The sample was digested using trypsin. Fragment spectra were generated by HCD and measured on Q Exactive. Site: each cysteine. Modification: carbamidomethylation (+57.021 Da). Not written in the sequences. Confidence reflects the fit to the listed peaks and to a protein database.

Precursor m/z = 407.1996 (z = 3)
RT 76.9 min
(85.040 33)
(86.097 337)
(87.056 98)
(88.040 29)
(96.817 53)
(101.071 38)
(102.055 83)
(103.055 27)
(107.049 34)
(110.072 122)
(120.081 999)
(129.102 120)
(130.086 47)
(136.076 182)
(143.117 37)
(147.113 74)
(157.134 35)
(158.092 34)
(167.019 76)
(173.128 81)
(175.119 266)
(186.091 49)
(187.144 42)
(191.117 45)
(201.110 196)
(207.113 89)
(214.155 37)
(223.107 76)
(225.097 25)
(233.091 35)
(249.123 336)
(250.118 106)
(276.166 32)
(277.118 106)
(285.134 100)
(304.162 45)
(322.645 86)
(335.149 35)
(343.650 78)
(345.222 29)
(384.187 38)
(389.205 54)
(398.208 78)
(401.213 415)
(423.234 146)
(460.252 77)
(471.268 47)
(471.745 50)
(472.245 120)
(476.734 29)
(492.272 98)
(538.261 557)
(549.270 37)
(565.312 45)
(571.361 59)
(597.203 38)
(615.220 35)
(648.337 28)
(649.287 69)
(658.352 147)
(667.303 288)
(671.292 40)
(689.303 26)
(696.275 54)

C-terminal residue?
That is arginine (R).

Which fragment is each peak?
y1 +R at 175.119 | y2 +Q(+0.98) at 304.162 | y3 +P at 401.213 | y3^2 at 201.110 | y4 +A at 472.245 | y6 +SV at 658.352 | y7^2 +H at 398.208 | y8^2 +F at 471.745 | y1-NH3 at 158.092 | y3-NH3 at 384.187 | y7-H2O^2 at 389.205 | a1 at 87.056 | a2 at 250.118 | int(HS) at 225.097 | int(FH) at 285.134 | imm. H at 110.072 | imm. F at 120.081 | imm. Y at 136.076

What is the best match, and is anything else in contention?
- NYFHSVAPQ(+0.98)R [0.99]